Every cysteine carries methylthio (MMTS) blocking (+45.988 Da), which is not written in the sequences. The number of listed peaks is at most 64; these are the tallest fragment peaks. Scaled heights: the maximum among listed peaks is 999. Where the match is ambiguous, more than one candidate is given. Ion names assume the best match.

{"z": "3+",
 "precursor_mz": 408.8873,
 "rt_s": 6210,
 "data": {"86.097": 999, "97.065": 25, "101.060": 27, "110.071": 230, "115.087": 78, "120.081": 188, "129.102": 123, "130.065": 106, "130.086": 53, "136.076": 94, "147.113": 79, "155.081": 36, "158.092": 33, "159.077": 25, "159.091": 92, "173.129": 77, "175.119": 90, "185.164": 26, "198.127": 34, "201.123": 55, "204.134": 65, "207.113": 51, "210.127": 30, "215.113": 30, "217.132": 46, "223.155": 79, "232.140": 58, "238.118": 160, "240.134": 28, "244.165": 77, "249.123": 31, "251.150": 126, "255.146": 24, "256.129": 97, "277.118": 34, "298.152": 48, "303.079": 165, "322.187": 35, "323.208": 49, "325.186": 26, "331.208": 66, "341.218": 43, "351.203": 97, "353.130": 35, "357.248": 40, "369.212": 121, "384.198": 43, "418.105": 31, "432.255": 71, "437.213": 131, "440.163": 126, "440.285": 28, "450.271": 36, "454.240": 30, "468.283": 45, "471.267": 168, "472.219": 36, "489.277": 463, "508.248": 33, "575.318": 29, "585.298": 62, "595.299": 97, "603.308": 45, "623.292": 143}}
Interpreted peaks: {"y1": 175.119, "y2": 232.140, "y3": 331.208, "y4": 432.255, "y5": 489.277, "b2": 251.150, "b3": 322.187, "b4": 437.213, "b5": 623.292, "y1-NH3": 158.092, "y2-NH3": 215.113, "y5-H2O": 471.267, "a2": 223.155, "a5": 595.299, "internal GT": 159.077, "internal TV-CO": 173.129, "internal TV": 201.123, "internal DWLG": 472.219, "immonium L/I": 86.097, "immonium H": 110.071, "immonium W": 159.091}
Possible peptides: {"HLADWLGTVGR": "99%"}
Modified residues: none | Theoretical neutral mass: 1223.6411 Da | Precursor error: -0.8 ppm | Precursor neutral mass: 1223.640 Da

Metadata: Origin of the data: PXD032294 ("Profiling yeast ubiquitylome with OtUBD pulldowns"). Sample source (organism): Saccharomyces cerevisiae. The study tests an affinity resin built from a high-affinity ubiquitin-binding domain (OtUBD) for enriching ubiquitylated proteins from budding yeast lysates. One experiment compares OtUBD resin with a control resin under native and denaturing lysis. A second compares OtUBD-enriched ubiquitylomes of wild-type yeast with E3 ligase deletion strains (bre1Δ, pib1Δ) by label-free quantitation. Sample details: material: whole cell lysate, affinity pulldown eluate; medium: YPD; time: mid-exponential phase. Digestion of the proteins employed trypsin. Data acquired on Q Exactive.